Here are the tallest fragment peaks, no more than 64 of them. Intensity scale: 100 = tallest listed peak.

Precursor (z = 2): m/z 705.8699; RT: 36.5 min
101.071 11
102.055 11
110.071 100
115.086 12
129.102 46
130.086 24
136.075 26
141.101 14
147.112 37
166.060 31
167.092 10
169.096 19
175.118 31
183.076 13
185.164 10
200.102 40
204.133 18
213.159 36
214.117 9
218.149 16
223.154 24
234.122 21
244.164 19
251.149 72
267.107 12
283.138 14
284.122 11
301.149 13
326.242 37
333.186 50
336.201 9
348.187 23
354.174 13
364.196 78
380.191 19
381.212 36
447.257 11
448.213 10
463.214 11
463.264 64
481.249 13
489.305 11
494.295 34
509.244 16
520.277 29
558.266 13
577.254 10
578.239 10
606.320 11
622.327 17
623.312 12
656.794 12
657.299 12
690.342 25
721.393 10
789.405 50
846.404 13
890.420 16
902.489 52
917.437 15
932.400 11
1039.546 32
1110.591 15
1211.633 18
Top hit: AQTAHLVLEDGTR, very high, 99%
Calculated monoisotopic mass: 1409.7263 Da
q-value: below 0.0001
Neutral mass: 1409.725 Da
Residues the ladder does not order: A1-Q2, G11-T12
Peak annotations:
y1: 175.118
y3: 333.186
y4: 448.213
y5: 577.254
y6: 690.342
y7: 789.405
y8: 902.489
y9: 1039.546
y9++: 520.277
y10: 1110.591
y11: 1211.633
y11++: 606.320
b2: 200.102
b3: 301.149
b5: 509.244
b6: 622.327
b7: 721.393
b2-NH3: 183.076
b3-H2O: 283.138
b3-NH3: 284.122
b4-H2O: 354.174
a5: 481.249
internal-LVL: 326.242
imm(Q): 101.071
imm(E): 102.055
imm(H): 110.071

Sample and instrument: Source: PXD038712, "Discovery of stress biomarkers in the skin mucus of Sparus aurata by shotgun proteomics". The origin of the sample is Sparus aurata. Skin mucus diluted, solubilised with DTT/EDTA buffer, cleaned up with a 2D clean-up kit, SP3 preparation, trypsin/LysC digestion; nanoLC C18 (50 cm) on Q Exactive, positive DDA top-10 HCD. Recorded for this sample: material: skin mucus; treatment: hypoxia. Proteolysis: trypsin. Acquisition instrument: Q Exactive.